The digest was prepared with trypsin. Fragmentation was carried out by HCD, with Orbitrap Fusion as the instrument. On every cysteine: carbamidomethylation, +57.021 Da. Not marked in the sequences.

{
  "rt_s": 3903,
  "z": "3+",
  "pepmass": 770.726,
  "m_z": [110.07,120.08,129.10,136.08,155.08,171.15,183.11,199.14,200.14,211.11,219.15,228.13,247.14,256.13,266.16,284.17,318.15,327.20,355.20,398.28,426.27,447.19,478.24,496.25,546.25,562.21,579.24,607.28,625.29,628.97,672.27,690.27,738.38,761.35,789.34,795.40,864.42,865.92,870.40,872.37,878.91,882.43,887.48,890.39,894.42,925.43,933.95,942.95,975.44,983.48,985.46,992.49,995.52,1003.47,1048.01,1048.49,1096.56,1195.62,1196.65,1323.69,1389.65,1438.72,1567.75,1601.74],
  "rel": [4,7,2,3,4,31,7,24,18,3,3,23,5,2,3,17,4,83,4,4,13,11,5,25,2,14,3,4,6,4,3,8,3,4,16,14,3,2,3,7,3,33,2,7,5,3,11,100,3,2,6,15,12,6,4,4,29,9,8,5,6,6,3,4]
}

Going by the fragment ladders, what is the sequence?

Given a precursor m/z of 770.726 and a charge of 3+, the neutral mass equals 2309.156 Da.

Reading the y ions from the C-terminus, with water plus a proton (19.018) as the start:
y2 284.17: +265.15 = perhaps H + K (order unknown)
y4 496.25: +212.08 = perhaps D + P (order unknown)
y5 625.29: +129.04 = E
y6 738.38: +113.09 = L/I
y7 795.40: +57.02 = G
y8 882.43: +87.03 = S
y9 995.52: +113.09 = L/I
y10 1096.56: +101.04 = T
y11 1195.62: +99.06 = V
y12 1323.69: +128.07 = Q
y13 1438.72: +115.03 = D
y14 1567.75: +129.03 = E
Gap between the last y ion and the whole peptide (MH+): 742.41 = a gap (residues unknown)

With a proton (1.007) as the starting point, the b ladder from the N-terminus reads:
b2 199.14: +198.13 = perhaps V + V
b3 327.20: +128.06 = Q
b4 426.27: +99.07 = V

b 426.27 plus y 1567.75 differs from the neutral mass plus two protons by 317.15 = a gap (residues unknown)

Sequence with mass gaps: <gap 198.13>QV<gap 317.15>EDQVTLSGLE<gap 212.08><gap 265.15>. L = Leu or Ile.

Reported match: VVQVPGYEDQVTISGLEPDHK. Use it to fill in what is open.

VV accounts for the 198.13 gap (calc. 198.137).
PGY accounts for the 317.15 gap (calc. 317.138).
PD accounts for the 212.08 gap (calc. 212.080).
HK accounts for the 265.15 gap (calc. 265.154).
Whole peptide: calculated 2309.154 Da, measured 2309.156.

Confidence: almost certain, 99%
Marked peaks: 284.17 [y2], 496.25 [y4], 625.29 [y5], 738.38 [y6], 795.40 [y7], 882.43 [y8], 995.52 [y9], 1096.56 [y10], 1195.62 [y11], 1323.69 [y12], 1438.72 [y13], 1567.75 [y14], 865.92 [y15++], 894.42 [y16++], 942.95 [y17++], 992.49 [y18++], 199.14 [b2], 327.20 [b3], 426.27 [b4], 129.10 [y1-H2O], 266.16 [y2-H2O], 478.24 [y4-H2O], 607.28 [y5-H2O], 864.42 [y8-H2O], 933.95 [y17-H2O++], 983.48 [y18-H2O++], 1048.01 [y19-NH3++], 171.15 [a2], 398.28 [a4], 155.08 [int(PG)], 200.14 [int(VQ-CO)], 228.13 [int(VQ)], 318.15 [int(PGY)], 447.19 [int(PGYE)], 562.21 [int(PGYED)], 690.27 [int(PGYEDQ)], 110.07 [imm(H)], 136.08 [imm(Y)]